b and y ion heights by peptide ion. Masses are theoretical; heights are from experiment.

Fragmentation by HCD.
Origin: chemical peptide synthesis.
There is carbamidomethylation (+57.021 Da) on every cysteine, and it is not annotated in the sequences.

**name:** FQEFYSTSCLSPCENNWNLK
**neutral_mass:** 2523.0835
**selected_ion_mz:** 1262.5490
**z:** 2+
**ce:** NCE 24
Ion m/z,rel_int,assignment
276.13,15,b2
374.24,12,y3
405.18,23,b3
552.25,18,b4
560.32,9,y4
674.36,9,y5
715.31,14,b5
788.40,14,y6
802.34,10,b6
990.42,8,b8
1174.53,100,y9
1261.56,66,y10
1263.54,13,b10
1350.57,17,b11
1374.65,14,y11
1534.68,25,y12
1621.71,22,y13
1722.76,17,y14
1809.79,23,y15
1972.85,7,y16
//

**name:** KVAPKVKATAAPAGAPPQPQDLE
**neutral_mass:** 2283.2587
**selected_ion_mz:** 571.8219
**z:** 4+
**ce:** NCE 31
Ion m/z,rel_int,assignment
148.06,73,y1
228.17,5,b2
261.14,19,y2
299.21,14,b3
355.90,1,b11 3+
376.17,3,y3
388.25,13,b12 3+
396.26,1,b4
411.93,6,b13 3+
430.93,11,b14 3+
454.61,9,b15 3+
486.96,4,b16 3+
497.82,2,b10 2+
504.23,1,y4
519.32,2,b17 3+
533.34,32,b11 2+
562.00,2,b18 3+
581.87,3,b12 2+
594.35,1,b19 3+
601.28,24,y5
617.39,5,b13 2+
623.42,3,b6
645.90,51,b14 2+
681.42,100,b15 2+
729.94,9,b16 2+
751.52,1,b7
822.56,1,b8
826.39,8,y7
842.50,33,b18 2+
923.45,20,y8
994.64,1,b10
1012.57,2,b21 2+
1065.68,7,b11
1233.77,2,b13
1361.83,10,b15
//

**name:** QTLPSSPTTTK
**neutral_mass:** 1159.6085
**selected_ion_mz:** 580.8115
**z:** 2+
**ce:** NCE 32
Ion m/z,rel_int,assignment
147.11,6,y1
230.11,21,b2
248.16,5,y2
317.67,1,y6 2+
343.20,7,b3
349.21,4,y3
409.72,49,y8 2+
450.26,1,y4
466.26,3,y9 2+
547.31,22,y5
634.34,12,y6
721.37,17,y7
818.43,100,y8
931.51,19,y9
1014.51,1,b10
1032.56,3,y10
//

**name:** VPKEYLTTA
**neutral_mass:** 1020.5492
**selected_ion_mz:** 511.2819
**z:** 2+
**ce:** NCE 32
Ion m/z,rel_int,assignment
191.10,100,y2
197.13,12,b2
292.15,10,y3
325.22,4,b3
416.23,4,b7 2+
454.27,8,b4
461.75,27,y8 2+
466.76,7,b8 2+
617.33,16,b5
730.41,30,b6
825.44,14,y7
831.46,44,b7
922.49,38,y8
932.51,4,b8
//

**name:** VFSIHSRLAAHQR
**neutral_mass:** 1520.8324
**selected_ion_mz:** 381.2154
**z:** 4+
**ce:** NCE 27
Ion m/z,rel_int,assignment
171.10,5,y4 3+
175.12,7,y1
220.62,3,y3 2+
247.14,4,b2
303.18,3,y2
334.18,1,b3
359.20,52,y9 3+
396.90,12,y10 3+
425.91,41,y11 3+
440.24,6,y3
469.77,35,y8 2+
470.77,2,b8 2+
474.93,29,y12 3+
511.27,5,y4
538.30,100,y9 2+
582.31,4,y5
594.84,24,y10 2+
638.36,29,y11 2+
695.39,1,y6
//

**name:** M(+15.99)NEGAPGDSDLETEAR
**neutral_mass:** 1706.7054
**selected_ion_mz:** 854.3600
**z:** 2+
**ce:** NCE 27
Ion m/z,rel_int,assignment
175.12,1,y1
246.16,3,y2
262.09,15,b2
375.20,1,y3
391.13,13,b3
448.15,10,b4
476.25,4,y4
519.19,23,b5
595.27,12,y11 2+
605.29,2,y5
616.24,1,b6
630.79,1,y12 2+
659.30,1,y13 2+
673.26,1,b7
718.37,4,y6
723.82,1,y14 2+
788.29,1,b8
833.40,1,y7
875.32,1,b9
920.43,7,y8
990.35,1,b10
1035.46,2,y9
1092.48,4,y10
1103.43,1,b11
1189.53,100,y11
1232.47,1,b12
1260.57,5,y12
1317.59,15,y13
1333.52,1,b13
1446.63,4,y14
1462.56,1,b14
1560.68,1,y15
//

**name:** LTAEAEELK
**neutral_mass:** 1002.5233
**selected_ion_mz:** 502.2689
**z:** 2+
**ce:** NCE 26
Ion m/z,rel_int,assignment
147.11,2,y1
215.14,30,b2
260.20,5,y2
286.18,1,b3
389.24,3,y3
395.20,2,y7 2+
415.22,2,b4
445.73,4,y8 2+
486.26,1,b5
518.28,4,y4
589.32,17,y5
615.30,1,b6
718.36,21,y6
744.34,1,b7
789.40,100,y7
890.45,37,y8
//

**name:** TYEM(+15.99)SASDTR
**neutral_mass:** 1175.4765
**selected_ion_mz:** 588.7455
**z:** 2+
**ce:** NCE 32
Ion m/z,rel_int,assignment
175.12,6,y1
265.12,65,b2
276.17,100,y2
318.65,1,y6 2+
391.19,11,y3
392.17,6,y7 2+
394.16,23,b3
456.69,8,y8 2+
478.23,40,y4
538.22,10,y9 2+
541.20,6,b4
549.26,31,y5
628.23,1,b5
636.29,88,y6
699.27,1,b6
783.33,53,y7
901.32,1,b8
912.37,79,y8
1075.44,3,y9
//

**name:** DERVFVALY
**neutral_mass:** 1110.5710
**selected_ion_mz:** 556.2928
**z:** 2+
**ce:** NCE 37
Ion m/z,rel_int,assignment
182.08,56,y1
245.08,2,b2
295.17,14,y2
324.16,2,b5 2+
373.70,1,b6 2+
401.18,10,b3
500.25,7,b4
647.31,32,b5
746.38,52,b6
817.42,100,b7
867.51,1,y7
930.50,14,b8
//